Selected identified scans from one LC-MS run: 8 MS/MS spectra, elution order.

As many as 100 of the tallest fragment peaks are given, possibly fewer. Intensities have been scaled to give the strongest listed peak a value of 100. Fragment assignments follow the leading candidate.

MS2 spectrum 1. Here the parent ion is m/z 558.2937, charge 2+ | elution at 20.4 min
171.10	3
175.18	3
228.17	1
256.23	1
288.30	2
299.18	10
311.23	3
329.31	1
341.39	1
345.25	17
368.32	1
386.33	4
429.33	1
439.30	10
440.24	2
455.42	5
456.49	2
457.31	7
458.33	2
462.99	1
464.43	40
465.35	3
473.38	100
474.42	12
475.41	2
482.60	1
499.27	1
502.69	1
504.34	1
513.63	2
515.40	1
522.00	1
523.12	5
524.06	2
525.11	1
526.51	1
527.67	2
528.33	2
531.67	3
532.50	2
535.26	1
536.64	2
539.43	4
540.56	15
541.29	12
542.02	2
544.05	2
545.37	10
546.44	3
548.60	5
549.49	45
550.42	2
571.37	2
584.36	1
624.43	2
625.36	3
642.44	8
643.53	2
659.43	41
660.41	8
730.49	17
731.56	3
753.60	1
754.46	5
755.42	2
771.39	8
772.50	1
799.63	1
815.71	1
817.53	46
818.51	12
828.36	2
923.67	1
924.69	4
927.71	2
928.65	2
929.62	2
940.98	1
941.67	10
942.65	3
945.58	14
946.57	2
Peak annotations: 175.18 = y(1) +R, 288.30 = y(2) +I, 345.25 = y(3) +G, 545.37 = y(5) +AE, 659.43 = y(6) +N, 730.49 = y(7) +A, 817.53 = y(8) +S, 945.58 = y(9) +Q, 473.38 = y(9)^2+, 171.10 = b(2) +AV, 299.18 = b(3) +Q, 386.33 = b(4) +S, 571.37 = b(6) +AN, 642.44 = b(7) +A, 771.39 = b(8) +E, 941.67 = b(10) +GI, 464.43 = y(9)-H2O^2+, 439.30 = b(5)-H2O, 625.36 = b(7)-NH3, 754.46 = b(8)-NH3, 924.69 = b(10)-NH3, 549.49 = p-H2O^2+, 546.44 = y(5) isotope, 643.53 = b(7) isotope, 660.41 = y(6) isotope, 731.56 = y(7) isotope, 755.42 = b(8)-NH3 isotope, 772.50 = b(8) isotope, 818.51 = y(8) isotope, 942.65 = b(10) isotope, 946.57 = y(9) isotope
Sequence: AVQSANAEGIR
Probability: 0.99
Close rivals: -

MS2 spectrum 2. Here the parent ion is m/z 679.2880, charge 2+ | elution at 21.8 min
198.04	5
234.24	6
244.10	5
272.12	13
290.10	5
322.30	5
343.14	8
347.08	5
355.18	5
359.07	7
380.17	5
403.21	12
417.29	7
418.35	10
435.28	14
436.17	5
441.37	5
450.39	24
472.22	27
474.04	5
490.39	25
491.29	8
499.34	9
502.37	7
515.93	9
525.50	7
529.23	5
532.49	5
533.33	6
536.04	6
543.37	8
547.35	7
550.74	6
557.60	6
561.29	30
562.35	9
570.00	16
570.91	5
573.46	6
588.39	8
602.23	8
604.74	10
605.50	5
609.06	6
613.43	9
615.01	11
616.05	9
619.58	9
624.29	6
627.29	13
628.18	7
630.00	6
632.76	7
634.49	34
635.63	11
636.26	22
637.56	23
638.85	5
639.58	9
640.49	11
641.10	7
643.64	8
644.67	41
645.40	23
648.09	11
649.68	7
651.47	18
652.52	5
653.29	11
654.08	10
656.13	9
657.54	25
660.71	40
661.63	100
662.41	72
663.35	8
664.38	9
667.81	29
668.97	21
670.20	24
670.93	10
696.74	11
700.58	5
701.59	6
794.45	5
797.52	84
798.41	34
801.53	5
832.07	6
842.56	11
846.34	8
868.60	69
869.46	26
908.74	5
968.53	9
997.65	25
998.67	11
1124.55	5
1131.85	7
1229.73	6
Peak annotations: 234.24 = y(2) +SK, 450.39 = y(4) +SE, 613.43 = y(5) +Y, 700.58 = y(6) +S, 797.52 = y(7) +P, 868.60 = y(8) +A, 997.65 = y(9) +E, 499.34 = y(9)^2+, 490.39 = b(5), 561.29 = b(6) +A, 1124.55 = b(11), 543.37 = b(6)-H2O, 640.49 = b(7)-H2O, 533.33 = a(6), 491.29 = b(5) isotope, 562.35 = b(6) isotope, 798.41 = y(7) isotope, 869.46 = y(8) isotope, 998.67 = y(9) isotope
Sequence: SDSAEAPSYSESK
Probability: 0.99
Close rivals: -

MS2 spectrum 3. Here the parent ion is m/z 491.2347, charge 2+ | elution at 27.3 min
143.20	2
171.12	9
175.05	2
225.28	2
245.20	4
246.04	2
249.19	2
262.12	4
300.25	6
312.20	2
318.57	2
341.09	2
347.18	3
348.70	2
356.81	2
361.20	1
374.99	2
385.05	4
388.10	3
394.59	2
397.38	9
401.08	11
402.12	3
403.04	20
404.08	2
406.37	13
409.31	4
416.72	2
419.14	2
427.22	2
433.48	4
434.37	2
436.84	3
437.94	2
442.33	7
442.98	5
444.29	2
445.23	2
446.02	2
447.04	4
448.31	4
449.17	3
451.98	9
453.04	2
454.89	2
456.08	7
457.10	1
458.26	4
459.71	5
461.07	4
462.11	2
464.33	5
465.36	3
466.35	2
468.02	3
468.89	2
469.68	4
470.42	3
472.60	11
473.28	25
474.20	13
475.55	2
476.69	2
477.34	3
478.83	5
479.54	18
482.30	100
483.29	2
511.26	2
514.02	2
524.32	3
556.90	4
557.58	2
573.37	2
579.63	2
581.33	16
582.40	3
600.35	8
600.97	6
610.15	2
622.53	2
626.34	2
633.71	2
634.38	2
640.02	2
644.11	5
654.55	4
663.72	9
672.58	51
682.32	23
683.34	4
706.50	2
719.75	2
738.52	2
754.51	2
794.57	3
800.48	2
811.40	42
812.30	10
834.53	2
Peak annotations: 175.05 = y(1) +R, 262.12 = y(2) +S, 409.31 = y(3) +F, 524.32 = y(4) +D, 581.33 = y(5) +G, 682.32 = y(6) +T, 811.40 = y(7) +E, 406.37 = y(7)^2+, 171.12 = b(2) +AV, 300.25 = b(3) +E, 401.08 = b(4) +T, 458.26 = b(5) +G, 397.38 = y(7)-H2O^2+, 143.20 = a(2), 482.30 = p-H2O^2+, 402.12 = b(4) isotope, 582.40 = y(5) isotope, 683.34 = y(6) isotope, 812.30 = y(7) isotope
Sequence: AVETGDFSR
Probability: 0.99
Close rivals: -

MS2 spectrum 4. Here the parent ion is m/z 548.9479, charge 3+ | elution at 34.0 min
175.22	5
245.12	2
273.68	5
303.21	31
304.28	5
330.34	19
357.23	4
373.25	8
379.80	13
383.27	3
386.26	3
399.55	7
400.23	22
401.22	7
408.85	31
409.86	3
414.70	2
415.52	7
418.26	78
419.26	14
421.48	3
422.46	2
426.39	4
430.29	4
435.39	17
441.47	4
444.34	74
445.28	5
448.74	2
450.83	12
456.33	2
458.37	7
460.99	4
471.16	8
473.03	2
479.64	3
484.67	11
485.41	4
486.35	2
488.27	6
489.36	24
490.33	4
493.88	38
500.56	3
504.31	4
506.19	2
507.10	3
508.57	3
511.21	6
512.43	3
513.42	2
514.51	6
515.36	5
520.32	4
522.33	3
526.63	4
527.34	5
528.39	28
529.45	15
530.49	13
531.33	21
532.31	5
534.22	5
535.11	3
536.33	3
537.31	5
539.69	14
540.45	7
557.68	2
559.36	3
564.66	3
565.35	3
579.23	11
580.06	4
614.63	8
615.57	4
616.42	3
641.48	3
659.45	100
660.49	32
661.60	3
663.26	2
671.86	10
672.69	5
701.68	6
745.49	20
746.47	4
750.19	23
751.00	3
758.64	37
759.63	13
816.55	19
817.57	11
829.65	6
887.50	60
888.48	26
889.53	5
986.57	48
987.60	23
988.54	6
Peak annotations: 303.21 = y(2) +RK, 418.26 = y(3) +D, 489.36 = y(4) +A, 659.45 = y(6) +LG, 330.34 = y(6)^2+, 758.64 = y(7) +V, 379.80 = y(7)^2+, 829.65 = y(8) +A, 450.83 = y(9)^2+ +A, 488.27 = b(4), 559.36 = b(5) +A, 745.49 = b(7) +GE, 816.55 = b(8) +A, 408.85 = b(8)^2+, 887.50 = b(9) +A, 444.34 = b(9)^2+, 986.57 = b(10) +V, 493.88 = b(10)^2+, 614.63 = b(13)^2+ +LGA, 671.86 = b(14)^2+ +D, 750.19 = b(15)^2+ +R, 528.39 = y(5)-H2O, 435.39 = b(9)-H2O^2+, 531.33 = a(5), 579.23 = b(12)^2+ or y(12)^2+, 419.26 = y(3) isotope, 490.33 = y(4) isotope, 660.49 = y(6) isotope, 746.47 = b(7) isotope, 759.63 = y(7) isotope, 817.57 = b(8) isotope, 888.48 = b(9) isotope, 987.60 = b(10) isotope
Sequence: SREDAGEAAVLGADRK
Probability: 0.99
Close rivals: -

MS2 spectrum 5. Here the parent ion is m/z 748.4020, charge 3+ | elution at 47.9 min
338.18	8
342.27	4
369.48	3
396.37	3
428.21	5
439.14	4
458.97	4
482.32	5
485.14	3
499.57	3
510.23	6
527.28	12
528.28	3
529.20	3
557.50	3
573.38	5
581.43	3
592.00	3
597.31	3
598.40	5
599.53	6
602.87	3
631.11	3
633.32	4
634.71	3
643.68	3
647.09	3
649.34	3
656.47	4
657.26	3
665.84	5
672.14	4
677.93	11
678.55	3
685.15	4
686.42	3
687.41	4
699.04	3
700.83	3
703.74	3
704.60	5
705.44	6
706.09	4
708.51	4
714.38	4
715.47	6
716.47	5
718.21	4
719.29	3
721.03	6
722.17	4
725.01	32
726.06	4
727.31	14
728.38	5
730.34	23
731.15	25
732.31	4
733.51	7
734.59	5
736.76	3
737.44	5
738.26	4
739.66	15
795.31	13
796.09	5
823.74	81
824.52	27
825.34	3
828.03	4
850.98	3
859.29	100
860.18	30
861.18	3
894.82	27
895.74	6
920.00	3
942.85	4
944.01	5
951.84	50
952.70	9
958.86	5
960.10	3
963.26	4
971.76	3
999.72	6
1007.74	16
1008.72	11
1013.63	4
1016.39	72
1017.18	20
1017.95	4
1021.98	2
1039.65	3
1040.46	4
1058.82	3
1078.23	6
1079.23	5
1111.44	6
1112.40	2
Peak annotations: 795.31 = y(14)^2+, 823.74 = y(15)^2+ +G, 859.29 = y(16)^2+ +A, 894.82 = y(17)^2+ +A, 951.84 = y(18)^2+ +N, 1016.39 = y(19)^2+ +E, 677.93 = y(19)^3+, 342.27 = b(3) +VLE, 527.28 = b(5) +NA, 598.40 = b(6) +A, 528.28 = b(5) isotope
Sequence: VLENAAGDM[Oxidation]EIITGQKPVLTK
Probability: 0.99
Close rivals: -

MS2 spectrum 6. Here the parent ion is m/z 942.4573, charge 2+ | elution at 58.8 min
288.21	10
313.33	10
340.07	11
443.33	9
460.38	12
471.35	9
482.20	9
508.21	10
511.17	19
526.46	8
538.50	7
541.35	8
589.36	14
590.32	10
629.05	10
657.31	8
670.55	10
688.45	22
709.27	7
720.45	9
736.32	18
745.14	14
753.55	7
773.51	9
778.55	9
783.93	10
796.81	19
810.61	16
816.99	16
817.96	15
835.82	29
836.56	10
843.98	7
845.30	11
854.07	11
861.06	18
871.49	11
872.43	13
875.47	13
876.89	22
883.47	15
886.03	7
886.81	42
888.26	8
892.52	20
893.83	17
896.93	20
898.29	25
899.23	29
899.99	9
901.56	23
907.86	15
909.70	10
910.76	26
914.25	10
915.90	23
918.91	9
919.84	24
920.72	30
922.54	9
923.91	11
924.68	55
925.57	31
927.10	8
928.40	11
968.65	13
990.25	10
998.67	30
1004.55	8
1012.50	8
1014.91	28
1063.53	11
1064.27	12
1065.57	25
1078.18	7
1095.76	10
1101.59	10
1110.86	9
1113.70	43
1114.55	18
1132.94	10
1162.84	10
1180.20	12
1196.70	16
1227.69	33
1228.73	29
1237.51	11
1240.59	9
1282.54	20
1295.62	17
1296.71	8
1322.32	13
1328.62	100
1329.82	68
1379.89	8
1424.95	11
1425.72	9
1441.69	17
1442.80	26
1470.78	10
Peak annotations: 288.21 = y(2) +LR, 460.38 = y(4) +GD, 589.36 = y(5) +E, 688.45 = y(6) +V, 998.67 = y(8) +YM[Oxidation], 1113.70 = y(9) +D, 1227.69 = y(10) +N, 1328.62 = y(11) +T, 1441.69 = y(12) +I, 886.03 = y(15)^2+ +SEI, 886.81 = b(8), 1196.70 = b(10) +YM[Oxidation], 1295.62 = b(11) +V, 1424.95 = b(12) +E, 670.55 = y(6)-H2O, 538.50 = b(5)-H2O, 753.55 = b(7)-H2O, 443.33 = b(4) or y(4)-NH3, 1114.55 = y(9) isotope, 1228.73 = y(10) isotope, 1296.71 = b(11) isotope, 1329.82 = y(11) isotope
Sequence: LSEIITNDYM[Oxidation]VEGDLR
Probability: 0.99
Close rivals: -

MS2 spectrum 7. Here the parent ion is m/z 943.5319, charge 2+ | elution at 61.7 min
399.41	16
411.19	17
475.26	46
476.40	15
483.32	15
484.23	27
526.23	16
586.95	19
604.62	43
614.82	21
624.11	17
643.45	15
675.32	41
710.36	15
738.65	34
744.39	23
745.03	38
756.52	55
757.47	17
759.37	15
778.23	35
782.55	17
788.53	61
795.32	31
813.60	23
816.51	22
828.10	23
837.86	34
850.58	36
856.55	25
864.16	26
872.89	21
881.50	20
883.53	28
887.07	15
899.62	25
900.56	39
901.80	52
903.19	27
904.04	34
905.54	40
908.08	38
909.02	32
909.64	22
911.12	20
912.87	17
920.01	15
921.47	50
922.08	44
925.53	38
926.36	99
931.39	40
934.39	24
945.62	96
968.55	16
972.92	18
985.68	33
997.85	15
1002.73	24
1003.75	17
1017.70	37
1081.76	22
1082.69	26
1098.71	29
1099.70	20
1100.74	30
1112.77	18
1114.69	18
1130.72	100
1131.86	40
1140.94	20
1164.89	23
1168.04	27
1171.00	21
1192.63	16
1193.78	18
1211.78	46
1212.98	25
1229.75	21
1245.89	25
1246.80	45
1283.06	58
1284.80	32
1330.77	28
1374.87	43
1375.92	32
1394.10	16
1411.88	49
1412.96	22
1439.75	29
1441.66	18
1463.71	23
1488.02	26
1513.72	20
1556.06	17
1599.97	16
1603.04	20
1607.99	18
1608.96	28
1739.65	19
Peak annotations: 475.26 = y(4), 604.62 = y(5) +E, 675.32 = y(6) +A, 788.53 = y(7) +L, 901.80 = y(8) +I, 1002.73 = y(9) +T, 1130.72 = y(10) +K, 1245.89 = y(11) +D, 1374.87 = y(12) +E, 1488.02 = y(13) +I, 1603.04 = y(14) +D, 837.86 = y(15)^2+ +A, 399.41 = b(4), 756.52 = b(7) +IED, 985.68 = b(9) +KT, 1098.71 = b(10) +I, 1211.78 = b(11) +L, 1411.88 = b(13) +AE, 1112.77 = y(10)-H2O, 968.55 = b(9)-NH3, 1081.76 = b(10)-NH3, 1193.78 = b(11)-H2O, 1607.99 = b(15)-H2O, 1608.96 = b(15)-NH3, 476.40 = y(4) isotope, 757.47 = b(7) isotope, 1003.75 = y(9) isotope, 1099.70 = b(10) isotope, 1131.86 = y(10) isotope, 1212.98 = b(11) isotope, 1375.92 = y(12) isotope, 1412.96 = b(13) isotope
Sequence: VLADIEDKTILAETINK
Probability: 0.90
Close rivals: -

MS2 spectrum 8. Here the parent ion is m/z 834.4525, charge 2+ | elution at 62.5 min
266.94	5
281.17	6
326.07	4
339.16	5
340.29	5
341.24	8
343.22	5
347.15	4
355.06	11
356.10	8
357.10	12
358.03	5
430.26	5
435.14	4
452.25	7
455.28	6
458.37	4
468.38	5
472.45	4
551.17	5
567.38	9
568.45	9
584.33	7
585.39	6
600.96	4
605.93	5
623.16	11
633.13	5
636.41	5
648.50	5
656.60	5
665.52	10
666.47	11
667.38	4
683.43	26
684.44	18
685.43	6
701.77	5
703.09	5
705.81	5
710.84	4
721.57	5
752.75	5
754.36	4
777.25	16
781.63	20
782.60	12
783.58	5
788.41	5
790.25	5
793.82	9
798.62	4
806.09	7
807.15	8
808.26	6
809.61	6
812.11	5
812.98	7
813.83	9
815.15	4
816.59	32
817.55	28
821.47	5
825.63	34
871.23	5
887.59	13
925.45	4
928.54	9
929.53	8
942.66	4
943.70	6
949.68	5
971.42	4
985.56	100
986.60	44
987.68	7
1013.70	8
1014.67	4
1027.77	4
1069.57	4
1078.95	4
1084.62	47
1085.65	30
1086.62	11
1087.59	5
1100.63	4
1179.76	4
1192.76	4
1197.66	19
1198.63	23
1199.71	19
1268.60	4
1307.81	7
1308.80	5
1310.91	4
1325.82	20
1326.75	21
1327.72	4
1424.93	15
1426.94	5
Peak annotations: 781.63 = y(7), 928.54 = y(8) +F, 985.56 = y(9) +G, 1084.62 = y(10) +V, 1197.66 = y(11) +L, 1325.82 = y(12) +Q, 1424.93 = y(13) +V, 777.25 = y(14)^2+ +K, 343.22 = b(3) +DKV, 584.33 = b(5) +QL, 683.43 = b(6) +V, 887.59 = b(8) +GF, 1192.76 = b(11) +GTF, 458.37 = y(4)-H2O, 1179.76 = y(11)-H2O, 1307.81 = y(12)-H2O, 567.38 = b(5)-NH3, 665.52 = b(6)-H2O, 666.47 = b(6)-NH3, 825.63 = p-H2O^2+, 667.38 = b(6)-NH3 isotope, 782.60 = y(7) isotope, 986.60 = y(9) isotope, 1085.65 = y(10) isotope, 1326.75 = y(12) isotope
Sequence: DKVQLVGFGTFETVK
Probability: 0.99
Close rivals: -

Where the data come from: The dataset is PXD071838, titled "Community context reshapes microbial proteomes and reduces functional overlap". Seven gut bacterial species were grown in YCFA medium with wheat straw fiber or fructose as single cultures, pairwise cultures and four-member consortia to test how community partners reshape each species' proteome. Cell pellets and culture supernatants were profiled by GeLC-MS/MS or fractionated shotgun proteomics. Proteins were cut into peptides with trypsin. The experiment used CID for fragmentation. The fragment scans are low resolution (about ±0.5 m/z).